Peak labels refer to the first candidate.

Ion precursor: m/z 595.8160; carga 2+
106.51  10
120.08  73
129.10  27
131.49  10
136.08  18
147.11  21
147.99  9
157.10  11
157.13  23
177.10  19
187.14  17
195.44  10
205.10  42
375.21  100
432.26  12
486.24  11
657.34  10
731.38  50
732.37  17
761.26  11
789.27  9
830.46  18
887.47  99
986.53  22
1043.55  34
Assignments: {"y1": 147.11, "y3": 375.21, "y6": 731.38, "y8": 887.47, "y9": 986.53, "y10": 1043.55, "b2": 205.10, "y1-H2O": 129.10, "a2": 177.10, "int GV": 157.10, "F immonium": 120.08}
Peptide candidates:
1. FGVGVNLEPMK (almost certain, 99%)
PTMs: none
Precursor mass error: +0.8 ppm
Matched intensity: 73%

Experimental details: The sample analysed here came from Eubacterium maltosivorans. Sample conditions: material: cells; medium: basal medium with 2.5 g/L peptone and 2.5 g/L yeast extract; treatment: carnitine; dose: 20 mM; time: late exponential phase. Digestion: trypsin. Fragmentation by HCD; spectra measured on Orbitrap Exploris 480.